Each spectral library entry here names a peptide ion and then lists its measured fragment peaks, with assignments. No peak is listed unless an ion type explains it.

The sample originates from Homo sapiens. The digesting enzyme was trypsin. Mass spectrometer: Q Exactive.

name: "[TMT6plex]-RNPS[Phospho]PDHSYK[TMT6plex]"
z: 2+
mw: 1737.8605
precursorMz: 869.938
peaks:
  - [230.17, 100, "tag ion"]
  - [376.28, 29, "y1"]
  - [386.27, 28, "b1"]
  - [472.32, 18, "a2"]
  - [483.29, 16, "b2-NH3"]
  - [500.31, 14, "b2"]
  - [626.37, 11, "y3"]
  - [666.38, 42, "b4-H3PO4"]
  - [745.41, 11, "y4-H2O"]
  - [763.43, 51, "y4"]
  - [975.51, 18, "y6"]
Reliability: high

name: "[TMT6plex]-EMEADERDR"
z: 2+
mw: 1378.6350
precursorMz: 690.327
peaks:
  - [112.09, 13, "R-NH3 immonium"]
  - [157.11, 5, "y1-H2O"]
  - [158.09, 17, "y1-NH3"]
  - [175.12, 100, "y1"]
  - [201.09, 12, "internal EA"]
  - [230.17, 70, "tag ion"]
  - [261.09, 6, "internal ME"]
  - [272.13, 9, "y2-H2O"]
  - [273.12, 11, "y2-NH3"]
  - [286.15, 7, "internal ER"]
  - [290.14, 17, "y2"]
  - [331.22, 21, "a1"]
  - [359.21, 38, "b1"]
  - [401.18, 15, "internal DER"]
  - [428.24, 5, "y3-H2O"]
  - [490.25, 16, "b2"]
  - [557.28, 12, "y4-H2O"]
  - [558.26, 11, "y4-NH3"]
  - [575.29, 5, "y4"]
  - [591.30, 11, "a3"]
  - [603.27, 7, "b8 2+"]
  - [619.29, 32, "b3"]
  - [681.81, 10, "prec-NH3 2+"]
  - [805.36, 62, "b5"]
  - [934.40, 6, "b6"]
Reliability: high